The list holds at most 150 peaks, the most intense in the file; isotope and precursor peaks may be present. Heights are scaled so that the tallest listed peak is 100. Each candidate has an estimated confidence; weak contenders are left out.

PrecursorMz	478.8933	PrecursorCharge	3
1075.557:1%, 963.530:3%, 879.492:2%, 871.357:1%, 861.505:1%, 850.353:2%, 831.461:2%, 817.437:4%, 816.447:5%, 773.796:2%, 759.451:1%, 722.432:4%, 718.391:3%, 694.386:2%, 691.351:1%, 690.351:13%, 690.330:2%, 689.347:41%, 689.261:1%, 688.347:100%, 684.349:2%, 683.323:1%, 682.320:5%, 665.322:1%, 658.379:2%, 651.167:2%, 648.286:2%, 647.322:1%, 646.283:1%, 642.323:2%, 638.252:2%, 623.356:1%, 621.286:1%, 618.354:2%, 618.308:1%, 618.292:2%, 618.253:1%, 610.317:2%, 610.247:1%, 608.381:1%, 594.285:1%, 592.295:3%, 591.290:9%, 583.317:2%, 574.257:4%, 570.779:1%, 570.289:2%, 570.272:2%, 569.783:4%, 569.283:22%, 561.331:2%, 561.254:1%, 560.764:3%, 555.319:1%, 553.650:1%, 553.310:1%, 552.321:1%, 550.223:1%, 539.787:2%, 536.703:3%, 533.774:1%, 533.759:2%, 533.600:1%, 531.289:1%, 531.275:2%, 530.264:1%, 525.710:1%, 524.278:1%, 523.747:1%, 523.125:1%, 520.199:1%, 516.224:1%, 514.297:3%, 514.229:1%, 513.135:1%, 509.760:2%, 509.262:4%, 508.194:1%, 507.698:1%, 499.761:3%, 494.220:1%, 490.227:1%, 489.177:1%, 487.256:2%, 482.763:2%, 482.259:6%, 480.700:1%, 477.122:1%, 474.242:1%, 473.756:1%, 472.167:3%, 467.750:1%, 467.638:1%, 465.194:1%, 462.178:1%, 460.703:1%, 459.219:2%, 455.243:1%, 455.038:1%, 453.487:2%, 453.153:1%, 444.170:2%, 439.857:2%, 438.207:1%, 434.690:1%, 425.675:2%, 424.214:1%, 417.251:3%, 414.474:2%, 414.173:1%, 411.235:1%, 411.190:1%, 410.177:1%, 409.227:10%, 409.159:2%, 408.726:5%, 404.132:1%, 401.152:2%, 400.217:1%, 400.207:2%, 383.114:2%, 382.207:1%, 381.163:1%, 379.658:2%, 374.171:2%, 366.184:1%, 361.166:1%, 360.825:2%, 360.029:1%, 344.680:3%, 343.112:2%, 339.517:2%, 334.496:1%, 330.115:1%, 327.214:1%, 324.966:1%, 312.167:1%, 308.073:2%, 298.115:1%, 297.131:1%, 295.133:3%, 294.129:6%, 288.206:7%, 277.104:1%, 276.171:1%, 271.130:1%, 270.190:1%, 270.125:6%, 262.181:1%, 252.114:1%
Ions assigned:
288.206  y2+
417.251  y3+
591.290  y4+
688.347  y5+
344.680  y5++
816.447  y6+
408.726  y6++
963.530  y7+
482.259  y7++
569.283  y8++
298.115  b2+
472.167  b3+
374.171  b5++
400.217  y3-NH3+
574.257  y4-NH3+
400.207  y6-NH3++
473.756  y7-NH3++
560.764  y8-NH3++
270.125  a2+
444.170  a3+
276.171  internal FK
401.152  internal PC[Propionamide]E
271.130  a2+ iso1
482.763  y7++ iso1
569.783  y8++ iso1
570.289  y8++ iso2
592.295  y4+ iso1
689.347  y5+ iso1
690.351  y5+ iso2
691.351  y5+ iso3
Match: [Glu->pyro-Glu]-EWC[Propionamide]FKPC[Propionamide]EIR
Conf.: 70%
Next best: none close
Neutral mass: 1433.658 Da

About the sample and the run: This sample is of Homo sapiens origin. Experimental condition: material: cerebral cortex; clinical group: chronic traumatic encephalopathy; extract: sarkosyl-insoluble fraction. The peptides result from digestion with trypsin. The measurements were made on timsTOF Pro.